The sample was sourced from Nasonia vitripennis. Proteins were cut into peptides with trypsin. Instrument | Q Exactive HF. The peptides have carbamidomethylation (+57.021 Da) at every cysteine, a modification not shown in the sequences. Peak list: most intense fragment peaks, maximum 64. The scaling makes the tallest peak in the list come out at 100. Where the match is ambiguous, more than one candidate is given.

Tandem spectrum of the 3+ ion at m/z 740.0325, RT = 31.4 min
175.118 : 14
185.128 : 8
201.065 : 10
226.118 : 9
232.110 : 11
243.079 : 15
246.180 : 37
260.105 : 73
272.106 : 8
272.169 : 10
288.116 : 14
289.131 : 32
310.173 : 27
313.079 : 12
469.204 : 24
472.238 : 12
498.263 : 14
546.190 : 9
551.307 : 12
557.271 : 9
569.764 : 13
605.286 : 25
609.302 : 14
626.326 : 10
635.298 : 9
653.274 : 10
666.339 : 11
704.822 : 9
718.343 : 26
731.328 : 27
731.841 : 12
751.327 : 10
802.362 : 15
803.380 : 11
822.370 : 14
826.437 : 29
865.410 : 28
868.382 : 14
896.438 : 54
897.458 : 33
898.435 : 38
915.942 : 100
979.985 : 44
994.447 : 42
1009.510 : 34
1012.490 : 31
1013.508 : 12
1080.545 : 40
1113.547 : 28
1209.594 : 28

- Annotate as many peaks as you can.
  - y16^2, 915.942
- b2, 260.105
- y7, 896.438
- y17^2, 979.985
- y9, 1080.545
- y8, 1009.510
- internal-CK, 289.131
- y10, 1209.594
- y2, 310.173
- b11^2, 605.286
- b10^2, 569.764
- y4, 551.307
- a2, 232.110
- y14^2, 803.380
- y5, 666.339
- internal-PQ, 226.118
- internal-AI, 185.128

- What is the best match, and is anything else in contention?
  VCKPQTSAHEAITEDQLYK [0.99]

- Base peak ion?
  For m/z 915.942, the assignment is y16^2: the last 16 residues (PQTSAHEAITEDQLYK), charge 2+.

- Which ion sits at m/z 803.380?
  The peak at m/z 803.380 belongs to y14^2, i.e. the last 14 residues (TSAHEAITEDQLYK), charge 2+.